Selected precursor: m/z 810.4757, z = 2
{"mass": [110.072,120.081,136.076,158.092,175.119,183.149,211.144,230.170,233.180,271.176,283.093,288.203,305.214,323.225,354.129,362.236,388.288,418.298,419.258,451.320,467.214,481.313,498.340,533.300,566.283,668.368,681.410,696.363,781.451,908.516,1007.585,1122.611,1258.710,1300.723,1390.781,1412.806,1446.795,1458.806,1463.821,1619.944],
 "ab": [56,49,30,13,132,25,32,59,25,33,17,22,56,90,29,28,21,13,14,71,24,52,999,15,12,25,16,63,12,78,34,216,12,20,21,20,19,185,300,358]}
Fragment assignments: y1 +R at 175.119, y2 +L at 288.203, y4 +PI at 498.340, y12 at 1258.710, b1 +(tmtpro)-G at 362.236, b2 +G at 419.258, b4 +GG at 533.300, b5 +Y at 696.363, b7 +LV at 908.516, b8 +V at 1007.585, b9 +D at 1122.611, y1-17 at 158.092, y2-17 at 271.176, y4-17 at 481.313, a5 at 668.368, p at 1619.944, int PI-28 at 183.149, int PI at 211.144, Imm-Y at 136.076, whole tag at 305.214
Candidate sequences:
  (tmtpro)-GGGGYLVVDPILR, firm, 99%
Elemental formula: C68[13C]7H123N17[15N]2O20
Mass error: +0.1 ppm
Cleavages seen: 9 of 12
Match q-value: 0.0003
Measured neutral mass: 1618.937 Da

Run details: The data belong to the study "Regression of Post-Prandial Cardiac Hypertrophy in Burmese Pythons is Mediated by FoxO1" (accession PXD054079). Sample origin: Python bivittatus. Sample conditions: material: heart ventricle tissue; mixed: pooled feeding timepoints (TMT multiplex). Enzyme: trypsin. Tandem mass spectra were obtained on Q Exactive HF-X. The software merged each recognised isotope cluster into one peak at charge 1.